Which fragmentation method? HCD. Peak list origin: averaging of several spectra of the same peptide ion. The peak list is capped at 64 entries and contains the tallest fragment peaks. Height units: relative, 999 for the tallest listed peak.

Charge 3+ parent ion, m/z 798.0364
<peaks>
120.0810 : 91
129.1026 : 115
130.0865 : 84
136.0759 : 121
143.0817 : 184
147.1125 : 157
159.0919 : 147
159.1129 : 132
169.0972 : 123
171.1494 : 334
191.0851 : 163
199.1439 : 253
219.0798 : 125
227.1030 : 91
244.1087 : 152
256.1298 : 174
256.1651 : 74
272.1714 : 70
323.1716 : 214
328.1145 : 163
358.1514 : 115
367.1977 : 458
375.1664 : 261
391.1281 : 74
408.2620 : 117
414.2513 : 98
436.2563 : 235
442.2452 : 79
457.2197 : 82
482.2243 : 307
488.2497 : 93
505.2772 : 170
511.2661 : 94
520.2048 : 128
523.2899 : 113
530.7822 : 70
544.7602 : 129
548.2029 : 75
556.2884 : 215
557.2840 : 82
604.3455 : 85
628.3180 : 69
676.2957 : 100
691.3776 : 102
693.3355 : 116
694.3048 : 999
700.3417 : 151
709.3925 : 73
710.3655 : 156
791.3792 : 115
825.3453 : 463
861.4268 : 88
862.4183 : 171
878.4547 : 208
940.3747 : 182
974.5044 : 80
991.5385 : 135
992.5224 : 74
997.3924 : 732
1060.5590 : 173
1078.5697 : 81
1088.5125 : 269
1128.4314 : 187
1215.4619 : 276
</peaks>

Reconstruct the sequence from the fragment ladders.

Precursor: m/z 798.0364; charge: 3+; neutral mass: 2391.087 Da.

y series (read from the C-terminus; start 19.018, water plus a proton):
y1 147.1125: +128.0947 = K
y3 367.1977: +220.0852 = perhaps G + Y (order unknown)
y4 482.2243: +115.0266 = D
y6 694.3048: +212.0805 = perhaps D + P (order unknown)
y7 825.3453: +131.0405 = M
y8 940.3747: +115.0294 = D
y9 997.3924: +57.0177 = G
y10 1128.4314: +131.0390 = M
y11 1215.4619: +87.0305 = S
Interval from the last y ion to the full peptide (MH+): 1176.63 = a gap, not read here

b-ion series, N-terminus onward, starting at 1.007 (a proton):
b2 199.1439: +198.1366 = a gap consistent with V + V
b3 256.1651: +57.0212 = G
b4 442.2452: +186.0801 = W
b5 556.2884: +114.0432 = N
b7 710.3655: +154.0771 = perhaps G + P (order unknown)
b9 878.4547: +168.0892 = perhaps A + P (order unknown)
b10 991.5385: +113.0838 = L/I
b11 1078.5697: +87.0312 = S

Joining the ladders at b 1078.5697 and y 1215.4619: 99.07 = V

Combined: (198.1366 Da)GWN(154.0771 Da)(168.0892 Da)LSVSMGDM(212.0805 Da)D(220.0852 Da)K. These steps give only the mass of each gap. Read L as L or I.

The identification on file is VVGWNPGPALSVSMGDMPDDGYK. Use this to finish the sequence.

- VV: calculated 198.137, observed 198.1366
- PG: calculated 154.074, observed 154.0771
- PA: calculated 168.090, observed 168.0892
- PD: calculated 212.080, observed 212.0805
- GY: calculated 220.085, observed 220.0852
The whole peptide comes to 2391.088 Da, against 2391.087 measured.

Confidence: 99%
Fragment annotation: 147.1125 [y1]; 367.1977 [y3]; 482.2243 [y4]; 694.3048 [y6]; 825.3453 [y7]; 940.3747 [y8]; 997.3924 [y9]; 1128.4314 [y10]; 1215.4619 [y11]; 199.1439 [b2]; 256.1651 [b3]; 442.2452 [b4]; 556.2884 [b5]; 710.3655 [b7]; 878.4547 [b9]; 991.5385 [b10]; 1078.5697 [b11]; 129.1026 [y1-H2O]; 130.0865 [y1-NH3]; 676.2957 [y6-H2O]; 693.3355 [b7-NH3]; 861.4268 [b9-NH3]; 974.5044 [b10-NH3]; 1060.5590 [b11-H2O]; 171.1494 [a2]; 414.2513 [a4]; 169.0972 [internal PA]; 191.0851 [internal SM-CO]; 219.0798 [internal SM]; 244.1087 [internal GW]; 323.1716 [internal PGPA]; 328.1145 [internal PDD]; 358.1514 [internal GWN]; 375.1664 [internal VSMG]; 391.1281 [internal SMGD]; 436.2563 [internal PGPAL]; 457.2197 [internal VGWN]; 523.2899 [internal PGPALS]; 548.2029 [internal PDDGY]; 136.0759 [Imm-Y]; 159.0919 [Imm-W]; 557.2840 [b5 13C]